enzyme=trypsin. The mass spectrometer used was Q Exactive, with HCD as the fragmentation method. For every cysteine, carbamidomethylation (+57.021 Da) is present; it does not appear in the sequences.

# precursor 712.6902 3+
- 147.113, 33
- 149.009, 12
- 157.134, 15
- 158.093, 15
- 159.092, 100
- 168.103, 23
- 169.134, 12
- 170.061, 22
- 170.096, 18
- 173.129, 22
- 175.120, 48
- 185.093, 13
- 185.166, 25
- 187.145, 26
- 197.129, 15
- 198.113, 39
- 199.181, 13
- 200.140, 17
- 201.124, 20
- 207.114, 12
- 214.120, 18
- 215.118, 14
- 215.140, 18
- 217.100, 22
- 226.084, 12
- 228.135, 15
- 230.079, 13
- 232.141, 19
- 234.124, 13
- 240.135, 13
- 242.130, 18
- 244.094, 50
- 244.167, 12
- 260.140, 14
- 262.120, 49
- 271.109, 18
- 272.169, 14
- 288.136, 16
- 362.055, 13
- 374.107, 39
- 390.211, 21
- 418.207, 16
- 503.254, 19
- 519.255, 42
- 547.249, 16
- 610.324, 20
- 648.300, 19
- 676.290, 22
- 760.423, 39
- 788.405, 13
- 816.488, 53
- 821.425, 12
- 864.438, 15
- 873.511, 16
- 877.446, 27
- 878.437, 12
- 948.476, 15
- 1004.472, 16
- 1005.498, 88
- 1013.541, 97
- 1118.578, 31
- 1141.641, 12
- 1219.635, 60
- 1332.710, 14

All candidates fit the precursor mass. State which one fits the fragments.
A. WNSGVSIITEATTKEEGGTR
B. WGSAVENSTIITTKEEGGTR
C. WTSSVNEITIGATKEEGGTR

The answer is C.

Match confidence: 90%
Interpreted peaks: 159.09 Imm-W; 1005.50 y10; 1219.64 y12; 244.09 EGG internal; 175.12 y1; 519.26 y5; 1118.58 y11; 877.45 y8; 390.21 y4; 610.32 y12++; 648.30 y6; 503.25 y10++; 288.14 b2; 158.09 y1-NH3; 948.48 y9; 1332.71 y13; 260.14 a2; 788.41 y15++; 226.08 EGG-H2O internal